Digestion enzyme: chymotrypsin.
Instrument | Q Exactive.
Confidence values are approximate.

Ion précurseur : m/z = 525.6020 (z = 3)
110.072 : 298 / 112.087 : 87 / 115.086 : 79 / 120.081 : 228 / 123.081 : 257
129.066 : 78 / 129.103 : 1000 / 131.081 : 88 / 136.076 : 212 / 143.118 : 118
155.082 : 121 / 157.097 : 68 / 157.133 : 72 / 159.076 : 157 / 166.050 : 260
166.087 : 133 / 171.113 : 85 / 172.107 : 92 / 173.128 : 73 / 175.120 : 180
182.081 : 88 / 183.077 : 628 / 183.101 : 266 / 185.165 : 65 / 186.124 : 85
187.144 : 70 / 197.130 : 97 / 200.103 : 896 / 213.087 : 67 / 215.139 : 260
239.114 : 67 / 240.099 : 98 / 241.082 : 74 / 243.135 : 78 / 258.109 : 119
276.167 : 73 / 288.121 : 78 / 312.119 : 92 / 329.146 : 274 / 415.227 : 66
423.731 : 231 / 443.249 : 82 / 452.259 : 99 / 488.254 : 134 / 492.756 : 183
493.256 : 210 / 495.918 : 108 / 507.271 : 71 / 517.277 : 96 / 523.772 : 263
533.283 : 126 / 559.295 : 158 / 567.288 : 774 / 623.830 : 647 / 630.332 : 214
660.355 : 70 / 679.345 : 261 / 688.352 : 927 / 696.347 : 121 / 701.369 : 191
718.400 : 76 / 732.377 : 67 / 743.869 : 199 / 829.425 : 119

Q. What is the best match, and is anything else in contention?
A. {"AQELSAEQAAGSRTR": 0.99}

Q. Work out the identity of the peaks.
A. 175.120 y1 | 276.167 y2 | 718.400 y7 | 423.731 y8(2+) | 488.254 y9(2+) | 523.772 y10(2+) | 567.288 y11(2+) | 623.830 y12(2+) | 688.352 y13(2+) | 200.103 b2 | 329.146 b3 | 559.295 y5-NH3 | 630.332 y6-NH3 | 701.369 y7-NH3 | 829.425 y8-NH3 | 679.345 y13-H2O(2+) | 743.869 y14-NH3(2+) | 183.077 b2-NH3 | 312.119 b3-NH3 | 172.107 a2 | 129.066 AG internal | 131.081 SA-CO internal | 159.076 SA internal | 215.139 EL-CO internal | 240.099 QE-H2O internal | 243.135 EL internal | 258.109 QE internal | 288.121 SAE internal | 112.087 R-NH3 immonium